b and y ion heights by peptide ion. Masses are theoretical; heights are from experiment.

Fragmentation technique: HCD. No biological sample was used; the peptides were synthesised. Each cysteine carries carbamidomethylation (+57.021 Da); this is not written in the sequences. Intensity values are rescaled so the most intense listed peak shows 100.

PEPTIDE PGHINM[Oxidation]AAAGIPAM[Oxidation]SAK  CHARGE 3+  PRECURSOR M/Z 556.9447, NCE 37
147.1128, 5% = y(1); 218.1499, 5% = y(2); 260.1373, 22% = b(5)^2; 292.1404, 18% = b(3); 305.1819, 13% = y(3)
310.6573, 32% = y(6)^2; 333.6550, 60% = b(6)^2; 369.1736, 55% = b(7)^2; 404.6922, 22% = b(8)^2; 405.2245, 8% = b(4)
431.2286, 1% = y(9)^2; 440.2107, 4% = b(9)^2; 452.2173, 12% = y(4); 468.7214, 1% = b(10)^2; 519.2674, 11% = b(5)
523.2545, 11% = y(5); 620.3073, 100% = y(6); 666.3028, 11% = b(6); 733.3913, 2% = y(7); 737.3399, 18% = b(7)
790.4128, 11% = y(8); 808.3770, 12% = b(8); 861.4499, 11% = y(9); 879.4141, 5% = b(9); 932.4870, 1% = y(10)
936.4356, 36% = b(10); 1049.5197, 2% = b(11)

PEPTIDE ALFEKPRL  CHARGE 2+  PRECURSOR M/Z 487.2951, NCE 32
185.1284, 25% = b(2); 257.1790, 2% = y(4)^2; 288.2030, 1% = y(2); 321.7003, 3% = y(5)^2; 332.1969, 5% = b(3)
385.2558, 35% = y(3); 395.2345, 64% = y(6)^2; 421.7478, 1% = b(7)^2; 451.7766, 20% = y(7)^2; 513.3508, 49% = y(4)
642.3933, 60% = y(5); 789.4617, 100% = y(6); 902.5458, 3% = y(7)

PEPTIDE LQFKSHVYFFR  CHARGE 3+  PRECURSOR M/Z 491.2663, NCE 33
175.1190, 14% = y(1); 242.1499, 26% = b(2); 322.1874, 7% = y(2); 371.2057, 4% = b(6)^2; 389.2183, 6% = b(3)
434.7269, 16% = y(6)^2; 469.2558, 32% = y(3); 478.2429, 21% = y(7)^2; 542.2903, 21% = y(8)^2; 615.8246, 51% = y(9)^2
632.3191, 100% = y(4); 679.8538, 6% = y(10)^2; 731.3875, 46% = y(5); 741.4042, 9% = b(6); 868.4464, 28% = y(6)
955.4785, 53% = y(7); 1083.5735, 9% = y(8)

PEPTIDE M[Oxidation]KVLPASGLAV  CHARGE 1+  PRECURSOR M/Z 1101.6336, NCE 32
276.1376, 16% = b(2); 375.2061, 35% = b(3); 446.2609, 4% = y(5); 488.2901, 32% = b(4); 517.2980, 1% = y(6)
585.3429, 2% = b(5); 614.3508, 100% = y(7); 656.3800, 8% = b(6); 727.4349, 27% = y(8); 743.4120, 7% = b(7)
800.4335, 5% = b(8); 826.5033, 2% = y(9); 913.5176, 11% = b(9); 954.5983, 3% = y(10); 984.5547, 8% = b(10)

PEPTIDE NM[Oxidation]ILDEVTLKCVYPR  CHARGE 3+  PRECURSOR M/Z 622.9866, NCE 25
175.1190, 1% = y(1); 262.0856, 50% = b(2); 272.1717, 3% = y(2); 347.6707, 1% = y(5)^2; 375.1697, 12% = b(3)
411.7182, 3% = y(6)^2; 435.2350, 4% = y(3); 468.2602, 2% = y(7)^2; 488.2537, 2% = b(4); 518.7841, 7% = y(8)^2
534.3035, 2% = y(4); 568.3182, 8% = y(9)^2; 632.8395, 12% = y(10)^2; 690.3530, 43% = y(11)^2; 694.3341, 13% = y(5)
746.8951, 100% = y(12)^2; 803.4371, 96% = y(13)^2; 822.4291, 7% = y(6); 876.9548, 3% = y(14)^2; 935.5131, 2% = y(7)
1036.5608, 3% = y(8)

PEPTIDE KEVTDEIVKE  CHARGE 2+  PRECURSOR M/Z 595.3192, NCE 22
148.0604, 8% = y(1); 258.1448, 5% = b(2); 276.1554, 44% = y(2); 357.2133, 7% = b(3); 375.2238, 12% = y(3)
457.7451, 4% = b(8)^2; 458.2609, 3% = b(4); 488.3079, 4% = y(4); 521.7926, 11% = b(9)^2; 573.2878, 16% = b(5)
617.3505, 14% = y(5); 702.3304, 6% = b(6); 732.3774, 6% = y(6); 815.4146, 24% = b(7); 833.4251, 11% = y(7)
914.4829, 100% = b(8); 932.4935, 27% = y(8); 1042.5779, 7% = b(9); 1061.5361, 46% = y(9)